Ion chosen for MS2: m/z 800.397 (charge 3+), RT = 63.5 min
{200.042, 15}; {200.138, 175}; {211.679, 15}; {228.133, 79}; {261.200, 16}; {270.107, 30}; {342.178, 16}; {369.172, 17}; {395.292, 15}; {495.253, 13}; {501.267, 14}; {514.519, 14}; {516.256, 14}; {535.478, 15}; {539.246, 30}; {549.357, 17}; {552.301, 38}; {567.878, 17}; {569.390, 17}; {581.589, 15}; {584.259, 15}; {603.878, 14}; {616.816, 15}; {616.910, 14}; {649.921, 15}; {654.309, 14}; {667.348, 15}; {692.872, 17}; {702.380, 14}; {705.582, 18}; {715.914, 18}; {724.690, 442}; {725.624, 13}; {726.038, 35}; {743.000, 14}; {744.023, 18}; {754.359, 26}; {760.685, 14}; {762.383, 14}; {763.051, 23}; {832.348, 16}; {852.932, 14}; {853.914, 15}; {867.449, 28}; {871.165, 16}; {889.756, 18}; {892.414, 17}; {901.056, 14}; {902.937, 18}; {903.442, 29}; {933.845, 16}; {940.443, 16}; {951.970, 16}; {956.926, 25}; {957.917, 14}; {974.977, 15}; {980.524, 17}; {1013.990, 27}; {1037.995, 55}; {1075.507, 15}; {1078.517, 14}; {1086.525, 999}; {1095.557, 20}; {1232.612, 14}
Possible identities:
* [+57.0215]-GLPGDVTNQEVHDLLSDYELK: 0.35
Observed mass: 2398.169 Da
Labelled peaks:
mz,ion
200.138,a2+
228.133,b2+
270.107,internal PGD
369.172,y6-NH3++
552.301,y4+
616.816,y10++
754.359,y6+
762.383,y20+++
867.449,y7+
951.970,y16++
980.524,y8+
1037.995,y18++
1078.517,y9-NH3+
1086.525,y19++
1095.557,y9+
1232.612,y10+

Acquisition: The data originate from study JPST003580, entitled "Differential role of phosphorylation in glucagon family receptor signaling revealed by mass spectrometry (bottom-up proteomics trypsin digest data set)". In terms of species, the sample is from Homo sapiens. Sample conditions: strain: FreeStyle 293-F; material: cells; treatment: GIP (1-42); dose: 1 µM; time: 10 min. The proteins underwent trypsin digestion.